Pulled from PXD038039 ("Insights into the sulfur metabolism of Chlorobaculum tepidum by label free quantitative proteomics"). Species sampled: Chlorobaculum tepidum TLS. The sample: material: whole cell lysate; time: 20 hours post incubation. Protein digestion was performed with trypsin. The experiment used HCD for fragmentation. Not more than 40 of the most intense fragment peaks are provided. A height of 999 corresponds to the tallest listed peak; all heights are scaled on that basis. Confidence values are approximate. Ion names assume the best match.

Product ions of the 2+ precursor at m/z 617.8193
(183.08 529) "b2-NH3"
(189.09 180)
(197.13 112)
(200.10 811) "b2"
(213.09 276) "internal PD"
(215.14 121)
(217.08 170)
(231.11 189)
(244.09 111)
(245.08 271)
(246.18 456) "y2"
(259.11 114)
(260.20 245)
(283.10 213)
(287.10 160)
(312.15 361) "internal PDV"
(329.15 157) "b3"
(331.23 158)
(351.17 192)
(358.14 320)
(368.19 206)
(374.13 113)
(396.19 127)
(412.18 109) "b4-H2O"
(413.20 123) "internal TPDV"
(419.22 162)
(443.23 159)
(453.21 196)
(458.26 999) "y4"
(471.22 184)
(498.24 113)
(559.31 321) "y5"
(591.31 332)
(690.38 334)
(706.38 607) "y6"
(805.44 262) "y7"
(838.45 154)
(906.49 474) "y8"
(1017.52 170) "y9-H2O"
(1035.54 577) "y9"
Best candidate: AQETVFTPDVK [very high]
Precursor error: -0.1 ppm
Intensity explained: 57%
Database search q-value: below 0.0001
Source protein: Heterodisulfide reductase, putative (CT0868, Q8KE24)
Residues the ladder does not order: A1-Q2, P8-D9, V10-K11